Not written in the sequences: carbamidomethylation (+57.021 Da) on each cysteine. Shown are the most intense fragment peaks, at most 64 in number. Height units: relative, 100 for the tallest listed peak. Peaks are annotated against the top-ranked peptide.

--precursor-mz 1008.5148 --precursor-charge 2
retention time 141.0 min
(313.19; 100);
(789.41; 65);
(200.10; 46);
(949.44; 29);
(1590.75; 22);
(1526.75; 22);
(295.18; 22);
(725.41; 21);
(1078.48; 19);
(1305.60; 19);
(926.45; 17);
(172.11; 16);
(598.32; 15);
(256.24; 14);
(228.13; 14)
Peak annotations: 313.19 = b3, 789.41 = y7, 200.10 = b2, 949.44 = y8, 1590.75 = y14, 1526.75 = y14-CH4SO, 295.18 = b3-H2O, 725.41 = y7-CH4SO, 1078.48 = y9, 1305.60 = y11, 172.11 = a2, 598.32 = b6, 228.13 = int IN
Match: QAIIGDINIECPGM[+15.9949]LDLK (90%)
Modifications: oxidation on M14; Elemental formula: C86H146N22O29S2; Monoisotopic mass: 2015.0067 Da; Bonds covered: 8 of 17; Measured neutral mass: 2015.015 Da; Stretches of unproven order: Q1-A2, G5-D6, N8-I9, P12-K18

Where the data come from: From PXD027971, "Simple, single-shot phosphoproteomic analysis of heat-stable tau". The study's record names Macaca mulatta and Rattus norvegicus. Conditions of this sample: material: dorsolateral prefrontal cortex; time: 28.6 years of age; age group: aged; extract: heat-stable fraction, total lysate (unenriched). Enzymatic digestion was performed using trypsin. Acquired on Q Exactive.